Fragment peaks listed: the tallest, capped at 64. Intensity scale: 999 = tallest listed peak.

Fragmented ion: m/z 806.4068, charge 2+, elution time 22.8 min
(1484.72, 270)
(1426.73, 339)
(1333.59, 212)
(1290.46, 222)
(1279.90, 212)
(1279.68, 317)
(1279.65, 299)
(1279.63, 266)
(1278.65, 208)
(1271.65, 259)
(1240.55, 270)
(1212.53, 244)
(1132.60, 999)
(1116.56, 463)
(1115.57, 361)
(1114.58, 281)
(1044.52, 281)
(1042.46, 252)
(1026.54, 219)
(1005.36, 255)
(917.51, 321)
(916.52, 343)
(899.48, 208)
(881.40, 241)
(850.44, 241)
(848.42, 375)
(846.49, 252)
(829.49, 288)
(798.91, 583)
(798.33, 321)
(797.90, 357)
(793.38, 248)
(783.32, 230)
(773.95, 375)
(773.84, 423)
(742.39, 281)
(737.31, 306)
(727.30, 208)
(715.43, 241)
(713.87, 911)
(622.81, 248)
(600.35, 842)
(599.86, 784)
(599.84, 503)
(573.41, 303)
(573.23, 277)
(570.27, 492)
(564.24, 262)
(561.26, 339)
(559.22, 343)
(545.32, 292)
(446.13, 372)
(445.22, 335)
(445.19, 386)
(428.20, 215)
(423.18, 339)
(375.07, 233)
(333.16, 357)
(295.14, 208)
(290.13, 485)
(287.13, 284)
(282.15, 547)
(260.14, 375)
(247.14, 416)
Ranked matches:
1. GQFFTDSNGREILK (0.90)
Chemical formula: C71H110N20O23
Theoretical neutral mass: 1610.8053 Da
Bonds covered: 6 of 13
Measured neutral mass: 1610.799 Da
Assigned peaks: {"y10": 1132.60, "y12++": 713.87, "y10-NH3 M+1": 1116.56, "y10-NH3": 1115.57, "b3": 333.16, "parent-NH3++": 797.90, "y8": 916.52, "y12": 1426.73, "y11": 1279.68, "y7": 829.49, "y10-H2O": 1114.58, "b5-NH3": 564.24, "y6": 715.43, "b7": 783.32, "y8-NH3": 899.48}

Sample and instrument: This sample is of Mus musculus origin. Experimental condition: material: spleen macrophages; health: beta-thalassemia; genotype: Hbbth3/+ (heterozygous beta1/beta2 globin deletion). Digested with trypsin. MS/MS acquired on timsTOF Pro 2.